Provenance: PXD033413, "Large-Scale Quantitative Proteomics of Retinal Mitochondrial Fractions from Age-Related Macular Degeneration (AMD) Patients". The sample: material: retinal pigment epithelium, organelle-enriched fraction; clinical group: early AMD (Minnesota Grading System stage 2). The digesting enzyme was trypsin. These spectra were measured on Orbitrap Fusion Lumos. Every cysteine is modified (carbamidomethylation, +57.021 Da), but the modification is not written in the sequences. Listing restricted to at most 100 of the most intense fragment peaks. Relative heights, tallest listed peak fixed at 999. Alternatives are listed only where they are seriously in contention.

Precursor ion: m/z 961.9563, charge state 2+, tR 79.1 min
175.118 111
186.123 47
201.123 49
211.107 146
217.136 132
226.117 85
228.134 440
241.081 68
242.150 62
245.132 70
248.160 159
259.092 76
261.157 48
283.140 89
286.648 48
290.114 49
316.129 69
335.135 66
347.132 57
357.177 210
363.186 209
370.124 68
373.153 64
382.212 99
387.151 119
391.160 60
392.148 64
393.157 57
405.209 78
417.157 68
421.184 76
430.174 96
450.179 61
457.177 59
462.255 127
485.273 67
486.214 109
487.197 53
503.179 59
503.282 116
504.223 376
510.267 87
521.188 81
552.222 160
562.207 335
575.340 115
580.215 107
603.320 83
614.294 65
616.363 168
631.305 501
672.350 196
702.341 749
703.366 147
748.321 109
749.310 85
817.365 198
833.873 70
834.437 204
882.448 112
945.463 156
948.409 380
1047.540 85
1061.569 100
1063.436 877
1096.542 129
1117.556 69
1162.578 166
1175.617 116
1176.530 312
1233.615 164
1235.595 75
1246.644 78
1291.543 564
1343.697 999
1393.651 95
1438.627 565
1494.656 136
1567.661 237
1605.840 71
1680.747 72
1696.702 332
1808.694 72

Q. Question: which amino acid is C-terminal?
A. Residue: lysine (K).

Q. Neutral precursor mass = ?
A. 1921.898 Da; that is (m/z − 1.00728) times 2.

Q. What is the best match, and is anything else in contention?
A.
#1 GGYGGGMPANVQMQLVDTK - 0.99

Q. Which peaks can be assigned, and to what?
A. 248.16 y2, 363.19 y3, 462.26 y4, 575.34 y5, 834.44 y7, 1061.57 y9, 1175.62 y10, 1246.64 y11, 1343.70 y12, 672.35 y12++, 335.14 b4, 580.22 b7, 945.46 y8-NH3, 562.21 b7-H2O, 552.22 a7, 283.14 internal PAN, 510.27 internal PANVQ

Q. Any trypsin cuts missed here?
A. Zero missed sites.

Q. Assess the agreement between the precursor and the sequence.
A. m/z calculated: 961.9586. Resulting error: -2.4 ppm.

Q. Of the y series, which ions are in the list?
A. y2, y3, y4, y5, y7, y9, y10, y11 and y12.